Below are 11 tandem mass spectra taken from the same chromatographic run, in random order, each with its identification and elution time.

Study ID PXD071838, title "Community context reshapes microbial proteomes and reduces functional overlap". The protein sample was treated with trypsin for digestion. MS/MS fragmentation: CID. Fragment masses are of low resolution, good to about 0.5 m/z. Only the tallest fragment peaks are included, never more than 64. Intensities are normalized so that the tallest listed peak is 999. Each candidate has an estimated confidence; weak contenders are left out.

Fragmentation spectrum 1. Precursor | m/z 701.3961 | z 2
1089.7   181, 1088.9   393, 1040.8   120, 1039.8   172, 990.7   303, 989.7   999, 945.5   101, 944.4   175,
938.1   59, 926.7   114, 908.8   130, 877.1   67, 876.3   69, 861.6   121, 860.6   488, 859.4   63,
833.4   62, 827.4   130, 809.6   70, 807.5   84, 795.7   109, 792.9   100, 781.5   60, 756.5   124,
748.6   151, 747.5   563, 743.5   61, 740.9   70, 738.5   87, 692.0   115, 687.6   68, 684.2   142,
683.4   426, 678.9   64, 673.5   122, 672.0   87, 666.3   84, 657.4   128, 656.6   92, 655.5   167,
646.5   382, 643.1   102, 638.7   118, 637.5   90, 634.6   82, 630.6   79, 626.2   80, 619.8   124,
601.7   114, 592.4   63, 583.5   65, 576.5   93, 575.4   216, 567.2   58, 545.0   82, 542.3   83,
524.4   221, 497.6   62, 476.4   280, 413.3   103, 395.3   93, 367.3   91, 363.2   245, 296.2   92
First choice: EALVEITAVISEK
Certainty: 99%
Other contenders: -
Fragment ions: y3 at 363.2 | y4 at 476.4 | y5 at 575.4 | y6 at 646.5 | y7 at 747.5 | y8 at 860.6 | y9 at 989.7 | y10 at 1088.9 | y10^2+ at 545.0 | y11^2+ at 601.7 | b4 at 413.3 | b5 at 542.3 | b6 at 655.5 | b7 at 756.5 | b8 at 827.4 | b9 at 926.7 | b10 at 1039.8 | y11-H2O^2+ at 592.4 | b3-H2O at 296.2 | b4-H2O at 395.3 | b5-H2O at 524.4 | b6-H2O at 637.5 | b7-H2O at 738.5 | b8-H2O at 809.6 | y5 M+1 at 576.5 | b6 M+1 at 656.6 | y7 M+1 at 748.6 | y8 M+1 at 861.6 | y9 M+1 at 990.7 | b10 M+1 at 1040.8 | y10 M+1 at 1089.7
RT: 70.4 min

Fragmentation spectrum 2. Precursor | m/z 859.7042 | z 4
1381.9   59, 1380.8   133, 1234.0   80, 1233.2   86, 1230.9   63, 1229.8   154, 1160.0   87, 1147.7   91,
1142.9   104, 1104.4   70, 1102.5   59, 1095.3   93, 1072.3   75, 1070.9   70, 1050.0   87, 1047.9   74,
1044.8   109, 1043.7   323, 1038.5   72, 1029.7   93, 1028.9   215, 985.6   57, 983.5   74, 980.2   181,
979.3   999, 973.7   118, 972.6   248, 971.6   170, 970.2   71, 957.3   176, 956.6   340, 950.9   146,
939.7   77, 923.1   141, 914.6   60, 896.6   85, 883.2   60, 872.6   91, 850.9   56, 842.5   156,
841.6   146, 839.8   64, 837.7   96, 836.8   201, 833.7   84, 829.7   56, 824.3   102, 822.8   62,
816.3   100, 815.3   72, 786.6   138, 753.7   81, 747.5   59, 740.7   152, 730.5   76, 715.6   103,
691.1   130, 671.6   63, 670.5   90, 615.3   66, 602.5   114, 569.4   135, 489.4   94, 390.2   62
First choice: INILDTPGFFDFVGEVEEAISVADAAIIVVSGK
Certainty: 99%
Other contenders: -
Fragment ions: y4 at 390.2 | y5 at 489.4 | y6 at 602.5 | y7 at 715.6 | y8 at 786.6 | y10 at 972.6 | y11 at 1043.7 | y12 at 1142.9 | y13 at 1229.8 | y17^2+ at 836.8 | y19^2+ at 950.9 | y20^2+ at 979.3 | y21^2+ at 1028.9 | y23^2+ at 1160.0 | y24^2+ at 1233.2 | b5 at 569.4 | b6 at 670.5 | b9 at 971.6 | b12 at 1380.8 | b16^2+ at 883.2 | b20^2+ at 1104.4 | b21^2+ at 1147.7 | y20-H2O^2+ at 970.2 | b20-H2O^2+ at 1095.3 | y10 M+1 at 973.7 | y11 M+1 at 1044.8 | y13 M+1 at 1230.9 | b12 M+1 at 1381.9
RT: 83.9 min

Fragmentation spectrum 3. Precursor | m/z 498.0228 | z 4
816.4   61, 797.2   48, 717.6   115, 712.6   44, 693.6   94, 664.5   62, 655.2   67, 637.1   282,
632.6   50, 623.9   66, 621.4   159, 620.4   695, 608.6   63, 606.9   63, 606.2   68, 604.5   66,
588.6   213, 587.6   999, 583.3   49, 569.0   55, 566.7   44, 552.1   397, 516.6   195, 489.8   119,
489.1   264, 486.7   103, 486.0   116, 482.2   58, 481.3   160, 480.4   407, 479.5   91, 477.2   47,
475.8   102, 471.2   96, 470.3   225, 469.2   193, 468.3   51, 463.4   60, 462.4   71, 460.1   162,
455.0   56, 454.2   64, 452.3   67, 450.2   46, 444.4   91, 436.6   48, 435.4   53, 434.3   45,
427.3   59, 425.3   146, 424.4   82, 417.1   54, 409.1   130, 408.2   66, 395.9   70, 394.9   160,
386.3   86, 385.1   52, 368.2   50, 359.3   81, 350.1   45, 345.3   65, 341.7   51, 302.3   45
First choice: MNKTELVAAIAEDAGLSKK
Certainty: 99%
Other contenders: -
Fragment ions: y8^2+ at 424.4 | y9^2+ at 460.1 | y10^2+ at 516.6 | y11^2+ at 552.1 | y12^2+ at 587.6 | y13^2+ at 637.1 | y14^2+ at 693.6 | y18^3+ at 620.4 | b6^2+ at 359.3 | b7 at 816.4 | b8^2+ at 444.4
RT: 74.7 min

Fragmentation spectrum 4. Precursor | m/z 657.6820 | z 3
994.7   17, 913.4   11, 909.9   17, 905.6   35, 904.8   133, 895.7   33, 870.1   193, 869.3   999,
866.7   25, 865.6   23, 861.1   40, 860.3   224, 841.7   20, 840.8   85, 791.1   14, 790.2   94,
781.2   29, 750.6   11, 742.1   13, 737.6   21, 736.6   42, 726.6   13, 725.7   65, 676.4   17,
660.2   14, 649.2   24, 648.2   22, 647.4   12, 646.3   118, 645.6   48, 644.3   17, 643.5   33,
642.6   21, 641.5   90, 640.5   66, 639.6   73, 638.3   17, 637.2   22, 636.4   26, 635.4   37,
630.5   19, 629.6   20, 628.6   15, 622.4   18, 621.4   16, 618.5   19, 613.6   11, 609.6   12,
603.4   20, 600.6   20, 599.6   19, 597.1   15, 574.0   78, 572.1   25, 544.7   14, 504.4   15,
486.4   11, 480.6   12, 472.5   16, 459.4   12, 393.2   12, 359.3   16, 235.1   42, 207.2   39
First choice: YAGTEVKLDEETYIIVK
Certainty: 99%
Other contenders: -
Fragment ions: y5 at 635.4 | y6 at 736.6 | y7 at 865.6 | y12^2+ at 725.7 | y13^2+ at 790.2 | y14^2+ at 840.8 | y15^2+ at 869.3 | y16^2+ at 904.8 | b2 at 235.1 | a2 at 207.2 | y15-H2O^2+ or y15-NH3^2+ at 860.3 | y6 M+1 at 737.6
RT: 95.3 min

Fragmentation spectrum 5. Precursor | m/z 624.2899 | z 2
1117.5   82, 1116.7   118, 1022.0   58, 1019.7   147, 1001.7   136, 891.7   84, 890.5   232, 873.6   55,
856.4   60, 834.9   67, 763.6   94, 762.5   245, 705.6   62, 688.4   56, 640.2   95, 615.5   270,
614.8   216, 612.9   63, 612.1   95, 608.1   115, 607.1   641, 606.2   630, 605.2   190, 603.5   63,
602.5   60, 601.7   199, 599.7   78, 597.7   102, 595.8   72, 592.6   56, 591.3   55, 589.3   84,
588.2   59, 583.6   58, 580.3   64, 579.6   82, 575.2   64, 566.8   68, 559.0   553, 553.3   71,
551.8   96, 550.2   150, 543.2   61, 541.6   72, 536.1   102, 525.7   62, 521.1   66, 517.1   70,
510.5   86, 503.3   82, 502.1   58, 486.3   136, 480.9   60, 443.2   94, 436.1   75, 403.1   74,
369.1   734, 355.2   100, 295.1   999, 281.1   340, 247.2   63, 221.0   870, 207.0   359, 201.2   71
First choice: DIEGAGSDQKDI
Certainty: 99%
Other contenders: -
Fragment ions: y2 at 247.2 | y4 at 503.3 | y6 at 705.6 | y7 at 762.5 | y9 at 890.5 | y10 at 1019.7 | y10^2+ at 510.5 | b5 at 486.3 | b6 at 543.2 | b10 at 1001.7 | b11 at 1116.7 | b11^2+ at 559.0 | y6-NH3 at 688.4 | b9-NH3 at 856.4 | a2 at 201.2 | a7 at 602.5 | p-H2O^2+ at 615.5 | y7 M+1 at 763.6 | y9 M+1 at 891.7 | b11 M+1 at 1117.5
RT: 32.8 min

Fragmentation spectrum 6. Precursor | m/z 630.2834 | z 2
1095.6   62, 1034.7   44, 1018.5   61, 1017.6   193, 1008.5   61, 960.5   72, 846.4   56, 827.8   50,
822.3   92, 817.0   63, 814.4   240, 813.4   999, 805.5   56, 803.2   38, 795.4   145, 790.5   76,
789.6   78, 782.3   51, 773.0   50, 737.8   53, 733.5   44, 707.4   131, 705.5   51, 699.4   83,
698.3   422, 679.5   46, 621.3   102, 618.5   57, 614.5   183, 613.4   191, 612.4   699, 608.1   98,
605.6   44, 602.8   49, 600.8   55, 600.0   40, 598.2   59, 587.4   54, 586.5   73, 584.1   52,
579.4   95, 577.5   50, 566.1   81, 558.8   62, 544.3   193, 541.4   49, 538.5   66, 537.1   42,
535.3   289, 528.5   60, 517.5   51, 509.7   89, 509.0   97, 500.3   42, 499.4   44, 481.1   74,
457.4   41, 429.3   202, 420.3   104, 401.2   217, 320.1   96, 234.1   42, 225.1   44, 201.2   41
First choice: ELGFDYDWSK
Certainty: 99%
Other contenders: -
Fragment ions: y2 at 234.1 | y3 at 420.3 | y4 at 535.3 | y5 at 698.3 | y6 at 813.4 | y7 at 960.5 | y8 at 1017.6 | y8^2+ at 509.7 | y9^2+ at 566.1 | y6-H2O at 795.4 | b2-H2O at 225.1 | b4-H2O at 429.3 | b5-H2O at 544.3 | b6-H2O at 707.4 | b7-H2O at 822.3 | b8-H2O at 1008.5 | p-H2O^2+ at 621.3 | y5 M+1 at 699.4 | y6 M+1 at 814.4 | y8 M+1 at 1018.5
RT: 66.2 min

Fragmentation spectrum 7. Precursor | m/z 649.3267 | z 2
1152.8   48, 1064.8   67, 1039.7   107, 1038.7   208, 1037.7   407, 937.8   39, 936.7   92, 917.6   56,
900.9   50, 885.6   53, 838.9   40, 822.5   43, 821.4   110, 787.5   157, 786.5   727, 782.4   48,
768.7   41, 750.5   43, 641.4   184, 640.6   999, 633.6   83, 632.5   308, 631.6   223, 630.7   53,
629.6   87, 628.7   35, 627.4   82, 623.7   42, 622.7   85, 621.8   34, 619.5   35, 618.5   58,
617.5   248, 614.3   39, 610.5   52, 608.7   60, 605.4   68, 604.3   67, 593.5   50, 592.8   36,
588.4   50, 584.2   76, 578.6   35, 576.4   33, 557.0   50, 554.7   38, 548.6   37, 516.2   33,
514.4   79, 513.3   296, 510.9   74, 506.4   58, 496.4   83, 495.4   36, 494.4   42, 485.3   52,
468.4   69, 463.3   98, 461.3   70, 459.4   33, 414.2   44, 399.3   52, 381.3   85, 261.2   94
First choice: LM[+15.9949]TDAQQLFSK
Certainty: 99%
Other contenders: -
Fragment ions: y3 at 381.3 | y4 at 494.4 | y5 at 622.7 | y6 at 750.5 | y7 at 821.4 | y8 at 936.7 | y9 at 1037.7 | b2 at 261.2 | b8 at 917.6 | y5-NH3 at 605.4 | b4-H2O at 459.4 | b7-H2O at 786.5 | p-H2O^2+ at 640.6 | y5 M+1 at 623.7 | b7-H2O M+1 at 787.5 | y7 M+1 at 822.5 | y8 M+1 at 937.8 | y9 M+1 at 1038.7
RT: 45.8 min

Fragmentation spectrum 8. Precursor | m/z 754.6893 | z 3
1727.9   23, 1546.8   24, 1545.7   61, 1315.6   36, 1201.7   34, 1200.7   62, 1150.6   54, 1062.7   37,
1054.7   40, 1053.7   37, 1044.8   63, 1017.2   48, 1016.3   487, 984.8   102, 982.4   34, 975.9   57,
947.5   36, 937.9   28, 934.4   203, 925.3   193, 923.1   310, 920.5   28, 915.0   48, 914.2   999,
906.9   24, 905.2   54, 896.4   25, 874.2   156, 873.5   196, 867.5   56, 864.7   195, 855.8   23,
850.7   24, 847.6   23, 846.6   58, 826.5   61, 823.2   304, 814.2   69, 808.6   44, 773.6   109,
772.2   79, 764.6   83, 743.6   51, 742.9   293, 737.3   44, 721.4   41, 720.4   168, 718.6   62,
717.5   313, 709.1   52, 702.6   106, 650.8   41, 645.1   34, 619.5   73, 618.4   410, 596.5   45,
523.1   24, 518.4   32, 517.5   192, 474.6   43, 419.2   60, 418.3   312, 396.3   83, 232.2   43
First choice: YMTPGGIFDAFDTEVTVWGR
Certainty: 99%
Other contenders: -
Fragment ions: y2 at 232.2 | y3 at 418.3 | y4 at 517.5 | y5 at 618.4 | y6 at 717.5 | y7 at 846.6 | y8 at 947.5 | y9 at 1062.7 | y13^2+ at 772.2 | y17^2+ at 934.4 | y18^2+ at 984.8 | b3 at 396.3 | b7 at 720.4 | b8 at 867.5 | b9 at 982.4 | b10 at 1053.7 | b11 at 1200.7 | b12 at 1315.6 | b13^2+ at 709.1 | b14 at 1545.7 | b14^2+ at 773.6 | b15^2+ at 823.2 | b16^2+ at 873.5 | b17^2+ at 923.1 | b18^2+ at 1016.3 | y10-H2O^2+ at 596.5 | y17-H2O^2+ at 925.3 | b7-H2O at 702.6 | b14-H2O^2+ at 764.6 | b15-H2O^2+ at 814.2 | b16-H2O at 1727.9 | b16-H2O^2+ at 864.7 | b17-H2O^2+ at 914.2 | y3 M+1 at 419.2 | y5 M+1 at 619.5 | y6 M+1 at 718.6 | b7 M+1 at 721.4 | y7 M+1 at 847.6 | b11 M+1 at 1201.7 | b14 M+1 at 1546.8
RT: 79.4 min

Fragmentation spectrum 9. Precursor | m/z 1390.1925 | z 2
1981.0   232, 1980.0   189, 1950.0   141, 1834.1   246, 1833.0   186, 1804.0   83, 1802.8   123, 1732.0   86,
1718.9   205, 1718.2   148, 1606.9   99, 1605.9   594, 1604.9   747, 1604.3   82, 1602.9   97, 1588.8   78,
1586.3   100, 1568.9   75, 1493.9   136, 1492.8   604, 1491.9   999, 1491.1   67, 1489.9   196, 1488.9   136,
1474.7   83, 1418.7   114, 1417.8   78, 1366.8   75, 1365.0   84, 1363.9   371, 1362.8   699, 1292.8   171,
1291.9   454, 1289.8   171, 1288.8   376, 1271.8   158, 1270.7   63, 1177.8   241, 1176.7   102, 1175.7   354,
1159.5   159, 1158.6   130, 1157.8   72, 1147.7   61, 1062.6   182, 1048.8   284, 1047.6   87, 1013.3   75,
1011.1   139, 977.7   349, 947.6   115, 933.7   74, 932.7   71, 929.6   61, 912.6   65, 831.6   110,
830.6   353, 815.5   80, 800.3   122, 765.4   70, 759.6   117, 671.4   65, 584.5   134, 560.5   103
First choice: AGIENVSEFDIIEANEAFAAQSVAVGK
Certainty: 99%
Other contenders: -
Fragment ions: y6 at 560.5 | y8 at 759.6 | y9 at 830.6 | y10 at 977.7 | y11 at 1048.8 | y12 at 1177.8 | y13 at 1291.9 | y14 at 1362.8 | y15 at 1491.9 | y16 at 1604.9 | y17 at 1718.2 | y18 at 1833.0 | y19 at 1980.0 | b6 at 584.5 | b9 at 947.6 | b10 at 1062.6 | b11 at 1175.7 | b12 at 1288.8 | b13 at 1417.8 | b14 at 1488.9 | b15 at 1602.9 | b16 at 1732.0 | b18 at 1950.0 | b9-H2O at 929.6 | b11-H2O at 1157.8 | b11-NH3 at 1158.6 | b12-H2O at 1270.7 | b12-NH3 at 1271.8 | a11 at 1147.7 | y9 M+1 at 831.6 | b11 M+1 at 1176.7 | b12 M+1 at 1289.8 | y13 M+1 at 1292.8 | y14 M+1 at 1363.9 | y15 M+1 at 1492.8 | y16 M+1 at 1605.9 | y18 M+1 at 1834.1 | y19 M+1 at 1981.0
RT: 77.8 min

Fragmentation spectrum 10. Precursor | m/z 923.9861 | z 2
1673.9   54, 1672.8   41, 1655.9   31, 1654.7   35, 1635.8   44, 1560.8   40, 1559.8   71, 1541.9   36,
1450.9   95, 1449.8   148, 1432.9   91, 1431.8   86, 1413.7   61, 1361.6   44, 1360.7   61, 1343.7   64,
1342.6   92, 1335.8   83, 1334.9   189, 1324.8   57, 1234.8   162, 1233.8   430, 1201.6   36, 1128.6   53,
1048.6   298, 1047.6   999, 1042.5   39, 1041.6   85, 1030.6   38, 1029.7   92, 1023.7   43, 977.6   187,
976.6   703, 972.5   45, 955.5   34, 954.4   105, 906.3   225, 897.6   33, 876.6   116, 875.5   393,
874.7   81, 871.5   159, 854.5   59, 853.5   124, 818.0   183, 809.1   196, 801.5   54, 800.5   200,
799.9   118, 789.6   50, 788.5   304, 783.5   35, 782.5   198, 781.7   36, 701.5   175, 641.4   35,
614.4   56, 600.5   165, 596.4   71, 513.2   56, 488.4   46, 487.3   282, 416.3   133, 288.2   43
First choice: VLGGADTWATSSTIAGAIR
Certainty: 99%
Other contenders: -
Fragment ions: y2 at 288.2 | y4 at 416.3 | y5 at 487.3 | y6 at 600.5 | y7 at 701.5 | y8 at 788.5 | y9 at 875.5 | y10 at 976.6 | y11 at 1047.6 | y12 at 1233.8 | y13 at 1334.9 | y14 at 1449.8 | y17^2+ at 818.0 | y18^2+ at 874.7 | b6 at 513.2 | b7 at 614.4 | b8 at 800.5 | b9 at 871.5 | b10 at 972.5 | b14 at 1360.7 | b15 at 1431.8 | b18 at 1672.8 | y11-H2O at 1029.7 | y17-H2O^2+ at 809.1 | b7-H2O at 596.4 | b8-H2O at 782.5 | b9-H2O at 853.5 | b11-H2O at 1041.6 | b12-H2O at 1128.6 | b15-H2O at 1413.7 | b17-H2O at 1541.9 | y5 M+1 at 488.4 | b8 M+1 at 801.5 | y9 M+1 at 876.6 | y10 M+1 at 977.6 | b11-H2O M+1 at 1042.5 | y11 M+1 at 1048.6 | y12 M+1 at 1234.8 | y13 M+1 at 1335.8 | b14 M+1 at 1361.6 | y14 M+1 at 1450.9
RT: 64.0 min

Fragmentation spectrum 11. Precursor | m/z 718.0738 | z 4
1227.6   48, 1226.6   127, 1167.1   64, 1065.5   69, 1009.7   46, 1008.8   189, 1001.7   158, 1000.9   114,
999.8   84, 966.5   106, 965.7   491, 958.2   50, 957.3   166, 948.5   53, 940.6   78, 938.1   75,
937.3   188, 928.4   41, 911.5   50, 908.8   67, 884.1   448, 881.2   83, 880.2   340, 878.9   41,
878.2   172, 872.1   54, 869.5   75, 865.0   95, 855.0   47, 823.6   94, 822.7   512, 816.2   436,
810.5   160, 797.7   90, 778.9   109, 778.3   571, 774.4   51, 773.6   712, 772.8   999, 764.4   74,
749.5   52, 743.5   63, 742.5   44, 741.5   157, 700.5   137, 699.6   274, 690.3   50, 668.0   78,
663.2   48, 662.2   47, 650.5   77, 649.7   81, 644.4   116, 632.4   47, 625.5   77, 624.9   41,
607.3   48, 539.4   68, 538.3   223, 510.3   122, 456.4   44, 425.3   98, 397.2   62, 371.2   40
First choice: GYGFISDEAGNDVFVHYSGLNM[+15.9949]EGFK
Certainty: 99%
Other contenders: -
Fragment ions: y6 at 741.5 | y8 at 911.5 | y8^2+ at 456.4 | y12^2+ at 699.6 | y13^2+ at 772.8 | y14^2+ at 822.7 | y15^2+ at 880.2 | y16^2+ at 937.3 | y17^2+ at 965.7 | y17^3+ at 644.4 | y18^2+ at 1000.9 | y21^3+ at 778.3 | y22^3+ at 816.2 | y23^3+ at 865.0 | y24^3+ at 884.1 | b4 at 425.3 | b5 at 538.3 | b6 at 625.5 | b8 at 869.5 | b9 at 940.6 | b12 at 1226.6 | b16^2+ at 855.0 | b19^2+ at 1008.8 | b5 M+1 at 539.4 | y6 M+1 at 742.5 | b12 M+1 at 1227.6
RT: 73.3 min